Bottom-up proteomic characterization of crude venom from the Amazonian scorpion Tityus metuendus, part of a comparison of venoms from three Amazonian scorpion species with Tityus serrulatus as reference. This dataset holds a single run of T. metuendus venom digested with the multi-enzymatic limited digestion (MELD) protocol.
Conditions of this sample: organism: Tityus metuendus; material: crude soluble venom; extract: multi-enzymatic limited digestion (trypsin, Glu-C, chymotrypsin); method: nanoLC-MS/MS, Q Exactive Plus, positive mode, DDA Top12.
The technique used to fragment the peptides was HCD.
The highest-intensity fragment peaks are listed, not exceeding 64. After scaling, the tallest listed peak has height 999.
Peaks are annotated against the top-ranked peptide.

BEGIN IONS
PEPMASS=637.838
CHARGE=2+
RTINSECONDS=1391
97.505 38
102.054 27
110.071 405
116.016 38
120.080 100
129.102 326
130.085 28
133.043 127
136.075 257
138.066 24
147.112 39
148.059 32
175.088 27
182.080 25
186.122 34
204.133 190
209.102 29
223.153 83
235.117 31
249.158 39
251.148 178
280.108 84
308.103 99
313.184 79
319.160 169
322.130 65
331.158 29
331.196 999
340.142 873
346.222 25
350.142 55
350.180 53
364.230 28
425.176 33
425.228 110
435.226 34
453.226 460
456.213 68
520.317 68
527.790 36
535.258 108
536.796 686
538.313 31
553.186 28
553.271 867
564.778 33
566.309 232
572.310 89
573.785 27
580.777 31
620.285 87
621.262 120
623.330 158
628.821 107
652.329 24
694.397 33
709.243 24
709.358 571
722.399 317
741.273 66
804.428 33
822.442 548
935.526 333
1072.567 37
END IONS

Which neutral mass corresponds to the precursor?
Neutral mass = 2 × (m/z − 1.00728) = 1273.661 Da.

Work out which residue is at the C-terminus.
Lysine, i.e. K.

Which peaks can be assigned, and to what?
147.112 y1 +K | 204.133 y2 +G | 319.160 y3 +D | 456.213 y4 +H | 553.271 y5 +P | 709.358 y7 +GV | 822.442 y8 +L | 935.526 y9 +L | 536.796 y10++ +H | 572.310 y11++ +A | 340.142 b3 +MAH | 453.226 b4 +L | 566.309 b5 +L | 623.330 b6 +G | 722.399 b7 +V | 564.778 b11++ | 129.102 y1-H2O | 130.085 y1-NH3 | 186.122 y2-H2O | 535.258 y5-H2O | 804.428 y8-H2O | 527.790 y10-H2O++ | 322.130 b3-H2O | 175.088 a2 | 425.228 a4 | 538.313 a5 | 209.102 AH internal | 223.153 HL-CO internal | 235.117 PH internal | 251.148 HL internal | 350.142 PHD internal | 364.230 HLL internal | 110.071 Imm-H

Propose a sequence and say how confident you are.
MAHLLGVPHDGK
Probability: 0.99

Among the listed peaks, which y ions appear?
y1, y2, y3, y4, y5, y7, y8, y9, y10 and y11.